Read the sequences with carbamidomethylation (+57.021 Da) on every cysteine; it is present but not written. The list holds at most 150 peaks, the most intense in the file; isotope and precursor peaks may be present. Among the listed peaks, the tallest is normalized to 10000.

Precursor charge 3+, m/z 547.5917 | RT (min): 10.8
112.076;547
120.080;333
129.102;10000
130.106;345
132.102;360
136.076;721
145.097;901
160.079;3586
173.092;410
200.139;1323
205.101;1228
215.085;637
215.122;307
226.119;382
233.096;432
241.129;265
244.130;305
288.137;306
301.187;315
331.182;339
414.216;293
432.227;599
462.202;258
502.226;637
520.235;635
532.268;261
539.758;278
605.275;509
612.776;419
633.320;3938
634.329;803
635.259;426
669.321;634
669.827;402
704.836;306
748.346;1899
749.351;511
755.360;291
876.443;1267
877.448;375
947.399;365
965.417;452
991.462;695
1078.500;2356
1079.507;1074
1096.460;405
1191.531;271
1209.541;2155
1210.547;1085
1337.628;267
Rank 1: KKYEDREEMINW
Confidence in the match: moderate, 80%
Observed mass: 1639.753 Da
Peak labels: {"205.101": "y1", "432.227": "y3", "129.102": "b2++", "1078.500": "b8", "539.758": "b8++", "1209.541": "b9", "605.275": "b9++", "532.268": "b4-NH3", "1191.531": "b9-H2O", "136.076": "immonium Y", "1079.507": "b8 isotope", "1210.547": "b9 isotope"}

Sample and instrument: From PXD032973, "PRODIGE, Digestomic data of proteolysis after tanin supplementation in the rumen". Derived from Medicago x varia. Protease: none.